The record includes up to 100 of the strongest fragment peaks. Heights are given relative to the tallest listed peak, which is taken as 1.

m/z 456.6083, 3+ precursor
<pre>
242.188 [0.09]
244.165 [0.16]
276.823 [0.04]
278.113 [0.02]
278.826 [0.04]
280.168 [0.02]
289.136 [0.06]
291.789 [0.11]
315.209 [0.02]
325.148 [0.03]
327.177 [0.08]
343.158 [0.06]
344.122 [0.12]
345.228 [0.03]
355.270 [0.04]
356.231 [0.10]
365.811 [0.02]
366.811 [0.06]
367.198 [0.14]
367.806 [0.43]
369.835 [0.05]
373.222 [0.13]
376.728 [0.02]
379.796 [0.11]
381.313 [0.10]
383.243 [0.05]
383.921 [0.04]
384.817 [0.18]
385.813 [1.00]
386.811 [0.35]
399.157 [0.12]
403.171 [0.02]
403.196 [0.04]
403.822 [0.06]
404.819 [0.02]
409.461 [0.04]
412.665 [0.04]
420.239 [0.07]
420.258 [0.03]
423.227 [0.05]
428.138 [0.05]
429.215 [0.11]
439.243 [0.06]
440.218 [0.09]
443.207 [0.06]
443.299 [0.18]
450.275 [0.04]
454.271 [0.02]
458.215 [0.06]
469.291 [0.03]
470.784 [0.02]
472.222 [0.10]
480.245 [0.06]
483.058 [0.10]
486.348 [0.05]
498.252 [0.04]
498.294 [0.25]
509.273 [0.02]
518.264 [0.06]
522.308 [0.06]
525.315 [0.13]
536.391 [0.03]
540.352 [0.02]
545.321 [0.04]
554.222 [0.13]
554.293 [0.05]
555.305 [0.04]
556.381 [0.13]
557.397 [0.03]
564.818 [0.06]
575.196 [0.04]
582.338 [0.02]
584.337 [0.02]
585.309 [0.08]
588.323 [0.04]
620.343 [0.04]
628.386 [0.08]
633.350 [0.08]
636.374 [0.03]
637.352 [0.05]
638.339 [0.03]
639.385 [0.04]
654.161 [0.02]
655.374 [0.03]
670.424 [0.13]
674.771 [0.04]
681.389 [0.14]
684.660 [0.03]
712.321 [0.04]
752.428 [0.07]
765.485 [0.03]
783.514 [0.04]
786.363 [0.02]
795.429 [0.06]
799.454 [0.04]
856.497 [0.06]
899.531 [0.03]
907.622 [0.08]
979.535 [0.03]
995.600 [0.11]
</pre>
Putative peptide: LKMPDINIKAPK (very high)
Modified residues: none
Theoretical neutral mass: 1366.8006 Da
Share of listed intensity explained: 17%
Cleavages seen: 7 of 11
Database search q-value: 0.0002
Order taken from the database: L1-K2, P4-D5, K9-A10, P11-K12
What each peak is: 242.188 -> b2+, 244.165 -> y2+, 345.228 -> a3+, 373.222 -> b3+, 443.299 -> y4+, 498.294 -> y9++, 555.305 -> y10-NH3++, 556.381 -> y5+, 585.309 -> b5+, 670.424 -> y6+, 783.514 -> y7+, 995.600 -> y9+

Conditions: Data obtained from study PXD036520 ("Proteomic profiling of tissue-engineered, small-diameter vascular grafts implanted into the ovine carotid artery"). Sample from Ovis aries. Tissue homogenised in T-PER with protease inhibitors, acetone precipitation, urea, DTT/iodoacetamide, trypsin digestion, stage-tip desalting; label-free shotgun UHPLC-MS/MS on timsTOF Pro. Cleaved with trypsin. Tandem mass spectra were obtained on timsTOF Pro.